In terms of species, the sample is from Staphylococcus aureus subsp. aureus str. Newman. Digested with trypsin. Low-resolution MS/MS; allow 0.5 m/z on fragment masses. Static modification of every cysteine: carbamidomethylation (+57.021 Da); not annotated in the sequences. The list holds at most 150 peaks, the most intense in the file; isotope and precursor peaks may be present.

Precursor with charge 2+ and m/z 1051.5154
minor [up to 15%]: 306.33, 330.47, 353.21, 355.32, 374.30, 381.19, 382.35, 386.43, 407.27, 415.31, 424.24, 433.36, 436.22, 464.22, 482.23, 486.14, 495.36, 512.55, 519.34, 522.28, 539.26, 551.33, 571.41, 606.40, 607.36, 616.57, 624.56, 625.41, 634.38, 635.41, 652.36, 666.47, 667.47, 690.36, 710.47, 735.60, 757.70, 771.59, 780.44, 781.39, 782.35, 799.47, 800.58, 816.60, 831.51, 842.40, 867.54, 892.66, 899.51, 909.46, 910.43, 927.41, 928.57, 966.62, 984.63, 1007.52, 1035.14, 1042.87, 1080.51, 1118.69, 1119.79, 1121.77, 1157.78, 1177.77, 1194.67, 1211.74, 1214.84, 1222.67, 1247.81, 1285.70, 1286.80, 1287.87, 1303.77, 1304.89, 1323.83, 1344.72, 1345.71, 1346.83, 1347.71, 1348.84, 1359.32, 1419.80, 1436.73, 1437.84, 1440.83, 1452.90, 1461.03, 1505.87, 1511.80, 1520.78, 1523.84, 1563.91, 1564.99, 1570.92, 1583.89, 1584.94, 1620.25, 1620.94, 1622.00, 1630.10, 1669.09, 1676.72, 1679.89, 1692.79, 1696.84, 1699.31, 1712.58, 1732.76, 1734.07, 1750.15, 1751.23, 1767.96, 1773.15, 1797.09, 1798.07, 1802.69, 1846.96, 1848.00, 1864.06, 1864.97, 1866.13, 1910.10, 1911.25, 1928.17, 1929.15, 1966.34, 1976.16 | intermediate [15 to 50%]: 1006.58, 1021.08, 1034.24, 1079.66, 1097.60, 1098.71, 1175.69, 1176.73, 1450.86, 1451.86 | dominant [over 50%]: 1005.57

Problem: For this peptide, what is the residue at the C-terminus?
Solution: R, arginine.

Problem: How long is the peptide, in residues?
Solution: Residues: 18.

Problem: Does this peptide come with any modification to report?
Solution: No, there is none to report.

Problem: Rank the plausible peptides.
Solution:
1. HTNEGIFQGLPQNFNVMR (secure)

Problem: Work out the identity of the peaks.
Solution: 464.22 b4-H2O, 482.23 b4, 634.38 b6-H2O, 652.36 b6, 666.47 y5, 667.47 y5 isotope, 771.59 a7, 780.44 y6, 799.47 b7, 800.58 b7 isotope, 899.51 a8, 909.46 b8-H2O, 927.41 b8, 928.57 b8 isotope, 966.62 b9-H2O, 984.63 b9, 1005.57 y8, 1006.58 y8 isotope, 1042.87 precursor-H2O 2+, 1079.66 b10-H2O, 1080.51 b10-H2O isotope, 1097.60 b10, 1098.71 b10 isotope, 1118.69 y9, 1119.79 y9 isotope, 1175.69 y10, 1176.73 y10 isotope, 1194.67 b11, 1286.80 y11-NH3, 1287.87 y11-NH3 isotope, 1303.77 y11, 1304.89 y11 isotope, 1436.73 b13, 1437.84 b13 isotope, 1450.86 y12, 1620.94 y14, 1622.00 y14 isotope, 1797.09 b16, 1798.07 b16 isotope, 1846.96 y16-NH3, 1848.00 y16-NH3 isotope, 1864.06 y16, 1864.97 y16 isotope, 1928.17 b17, 1929.15 b17 isotope

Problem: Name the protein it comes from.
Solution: Para-aminobenzoate synthase component II (pabA, A0A0H3K6Q7), residues 110 to 127.